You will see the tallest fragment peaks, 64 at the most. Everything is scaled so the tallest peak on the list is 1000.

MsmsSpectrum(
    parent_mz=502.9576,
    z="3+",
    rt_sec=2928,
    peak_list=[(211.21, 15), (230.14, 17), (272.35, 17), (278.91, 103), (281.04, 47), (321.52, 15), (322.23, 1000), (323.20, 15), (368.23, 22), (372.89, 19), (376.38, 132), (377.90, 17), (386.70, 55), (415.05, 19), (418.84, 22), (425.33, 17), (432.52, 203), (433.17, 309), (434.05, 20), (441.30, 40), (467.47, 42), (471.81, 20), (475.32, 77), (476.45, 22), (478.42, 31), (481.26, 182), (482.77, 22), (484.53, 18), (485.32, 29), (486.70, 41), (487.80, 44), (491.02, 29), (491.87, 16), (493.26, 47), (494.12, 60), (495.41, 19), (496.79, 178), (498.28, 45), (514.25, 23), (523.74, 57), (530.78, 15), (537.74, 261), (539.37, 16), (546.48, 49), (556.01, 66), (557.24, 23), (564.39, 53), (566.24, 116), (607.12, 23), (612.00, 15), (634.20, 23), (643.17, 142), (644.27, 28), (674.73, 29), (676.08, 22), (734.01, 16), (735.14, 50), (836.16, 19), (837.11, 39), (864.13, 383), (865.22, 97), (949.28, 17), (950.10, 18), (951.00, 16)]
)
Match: [+229.1629]-TFEQEPLGK[+229.1629]
Reliability: firm
Modified residues: a TMT 6/10/11-plex tag on the N-terminus and a TMT 6/10/11-plex tag on K9; Elemental formula: C63[13C]8H113N13[15N]2O20; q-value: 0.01
Peak annotations: 376.38 y(1) | 433.17 y(2) | 643.17 y(4) | 322.23 y(4)++ | 386.70 y(5)++ | 607.12 b(3) | 735.14 b(4) | 368.23 b(4)++ | 864.13 b(5) | 432.52 b(5)++ | 481.26 b(6)++ | 537.74 b(7)++ | 566.24 b(8)++ | 496.79 precursor-H2O+++ | 434.05 y(2) M+1 | 644.27 y(4) M+1 | 865.22 b(5) M+1

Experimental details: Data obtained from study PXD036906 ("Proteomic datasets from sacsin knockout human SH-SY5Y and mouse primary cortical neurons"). Species of origin: Mus musculus. Digestion protease: trypsin. Fragmentation mode: CID. Fragment m/z values are accurate only to about 0.5.